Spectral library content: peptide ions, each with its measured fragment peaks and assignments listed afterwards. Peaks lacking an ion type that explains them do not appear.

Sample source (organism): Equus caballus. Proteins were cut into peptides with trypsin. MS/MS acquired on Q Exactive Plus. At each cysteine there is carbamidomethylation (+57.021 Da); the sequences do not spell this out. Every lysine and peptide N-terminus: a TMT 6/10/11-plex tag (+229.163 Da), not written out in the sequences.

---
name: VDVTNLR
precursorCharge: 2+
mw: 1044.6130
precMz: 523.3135
mz: [112.087, 158.092, 175.119, 230.170, 271.175, 288.200, 301.241, 329.237, 385.214, 444.261, 503.296, 515.325, 543.329, 602.360, 626.358, 644.375, 758.421, 871.493]
height: [5, 9, 25, 100, 3, 3, 7, 8, 3, 12, 3, 2, 6, 10, 3, 5, 7, 3]
annotation: ["Imm-R-17", "y1-17", "y1", "intact tag", "y2-17", "y2", "a1", "b1", "y3-17", "b2", "y4", "a3", "b3", "y5", "b4-18", "b4", "b5", "b6"]
Assignment confidence: highly likely, 95%